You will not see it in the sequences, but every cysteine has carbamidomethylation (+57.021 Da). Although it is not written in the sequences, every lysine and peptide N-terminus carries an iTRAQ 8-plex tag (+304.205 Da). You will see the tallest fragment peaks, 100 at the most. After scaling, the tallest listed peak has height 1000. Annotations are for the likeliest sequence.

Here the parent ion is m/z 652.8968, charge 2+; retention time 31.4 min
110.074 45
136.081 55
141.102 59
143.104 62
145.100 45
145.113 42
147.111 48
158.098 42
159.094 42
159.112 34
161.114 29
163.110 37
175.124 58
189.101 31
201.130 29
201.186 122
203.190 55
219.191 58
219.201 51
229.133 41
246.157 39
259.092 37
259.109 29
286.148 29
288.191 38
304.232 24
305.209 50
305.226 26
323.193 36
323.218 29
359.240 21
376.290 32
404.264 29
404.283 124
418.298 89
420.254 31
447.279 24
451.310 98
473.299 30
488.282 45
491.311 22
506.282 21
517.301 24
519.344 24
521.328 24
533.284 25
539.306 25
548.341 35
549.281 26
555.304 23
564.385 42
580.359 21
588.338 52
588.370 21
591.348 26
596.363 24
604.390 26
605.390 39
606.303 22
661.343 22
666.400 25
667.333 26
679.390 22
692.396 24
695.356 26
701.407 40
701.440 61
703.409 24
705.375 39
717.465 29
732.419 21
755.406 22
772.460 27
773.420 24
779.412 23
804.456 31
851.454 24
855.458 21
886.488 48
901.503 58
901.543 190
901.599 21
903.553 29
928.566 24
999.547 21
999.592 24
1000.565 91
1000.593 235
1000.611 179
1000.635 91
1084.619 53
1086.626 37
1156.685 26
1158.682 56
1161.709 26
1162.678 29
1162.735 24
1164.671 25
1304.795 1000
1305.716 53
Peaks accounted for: 246.16 = y2+ +AR; 359.24 = y3+ +L; 517.30 = y5+ +GT; 588.34 = y6+ +A; 701.44 = y7+ +L; 901.54 = y9+ +SI; 404.28 = b1+ +V; 491.31 = b2+ +S; 604.39 = b3+ +I; 229.13 = y2-NH3+; 473.30 = b2-H2O+; 928.57 = b7-H2O+; 376.29 = a1+
Proposed sequence: VSILAGTLAR
Estimated confidence: fairly high
Chemical formula: C51[13C]7H105N16[15N]O16
Theoretical neutral mass: 1303.8130 Da
Matched intensity: 13%
Bond coverage: 7 of 9
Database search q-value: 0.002
Observed mass: 1303.779 Da

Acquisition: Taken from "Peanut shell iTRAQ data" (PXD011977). Organism of origin: Arachis hypogaea. Proteins were subjected to digestion with trypsin. Instrument of acquisition: TripleTOF 5600.